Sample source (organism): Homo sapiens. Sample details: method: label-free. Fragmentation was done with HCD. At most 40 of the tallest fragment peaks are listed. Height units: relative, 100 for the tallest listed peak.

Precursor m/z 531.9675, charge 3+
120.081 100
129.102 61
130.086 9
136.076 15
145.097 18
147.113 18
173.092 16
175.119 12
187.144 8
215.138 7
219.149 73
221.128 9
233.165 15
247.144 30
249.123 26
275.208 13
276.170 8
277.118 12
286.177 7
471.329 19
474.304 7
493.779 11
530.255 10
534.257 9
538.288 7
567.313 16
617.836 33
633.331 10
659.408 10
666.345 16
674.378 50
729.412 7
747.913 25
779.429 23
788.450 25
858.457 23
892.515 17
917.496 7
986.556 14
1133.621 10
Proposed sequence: VFITFKEEEPVKK (prob. 0.99)
Modified residues: none
Theoretical neutral mass: 1592.8814 Da
Mass error: -0.5 ppm
Cleavages seen: 10 of 12
Protein: Heterogeneous nuclear ribonucleoprotein A/B (HNRNPAB, Q99729)
Location: 198-210
What each peak is:
120.081 100 immonium F
129.102 61 y1-H2O
130.086 9 y1-NH3
136.076 15 ?
145.097 18 ?
147.113 18 y1
173.092 16 ?
175.119 12 ?
187.144 8 internal-IT-CO
215.138 7 internal-IT
219.149 73 a2
221.128 9 internal-TF-CO
233.165 15 ?
247.144 30 b2
249.123 26 internal-TF
275.208 13 y2
276.170 8 internal-FK
277.118 12 ?
286.177 7 ?
471.329 19 y4
474.304 7 ?
493.779 11 y8^2
530.255 10 ?
534.257 9 internal-FKEE
538.288 7 ?
567.313 16 y9^2
617.836 33 y10^2
633.331 10 ?
659.408 10 ?
666.345 16 ?
674.378 50 y11^2
729.412 7 y6
747.913 25 y12^2
779.429 23 ?
788.450 25 ?
858.457 23 y7
892.515 17 ?
917.496 7 ?
986.556 14 y8
1133.621 10 y9